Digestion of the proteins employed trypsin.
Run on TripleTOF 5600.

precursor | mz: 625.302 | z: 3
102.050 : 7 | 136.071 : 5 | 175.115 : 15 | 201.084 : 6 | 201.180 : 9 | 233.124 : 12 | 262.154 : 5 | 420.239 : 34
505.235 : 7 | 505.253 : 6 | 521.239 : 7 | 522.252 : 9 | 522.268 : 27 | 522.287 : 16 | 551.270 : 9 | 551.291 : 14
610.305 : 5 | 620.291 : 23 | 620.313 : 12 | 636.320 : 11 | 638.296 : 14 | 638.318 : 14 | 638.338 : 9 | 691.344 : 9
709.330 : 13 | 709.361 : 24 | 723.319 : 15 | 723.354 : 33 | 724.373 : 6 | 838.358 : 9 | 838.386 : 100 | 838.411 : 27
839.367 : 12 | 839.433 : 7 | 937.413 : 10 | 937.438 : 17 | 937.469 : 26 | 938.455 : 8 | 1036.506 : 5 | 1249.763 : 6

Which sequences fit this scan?
(+304.21)-DMSAEVVDSNPYSR, secure

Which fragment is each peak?
y2 (262.154), b1 (420.239), y4-NH3 (505.235), y4 (522.268), b2 (551.270), a3 (610.305), b3-H2O (620.291), y5 (636.320), b3 (638.318), b4-H2O (691.344), b4 (709.361), y6 (723.354), y7 (838.358), b5 (838.386), y8 (937.438), b6 (937.469), y9 (1036.506)

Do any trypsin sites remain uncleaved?
Zero missed sites.

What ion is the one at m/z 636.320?
The m/z 636.320 peak is y5, meaning the last 5 residues (NPYSR), charge 1+.

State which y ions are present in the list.
y2, y4, y5, y6, y7, y8 and y9.

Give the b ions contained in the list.
b1, b2, b3, b4, b5 and b6.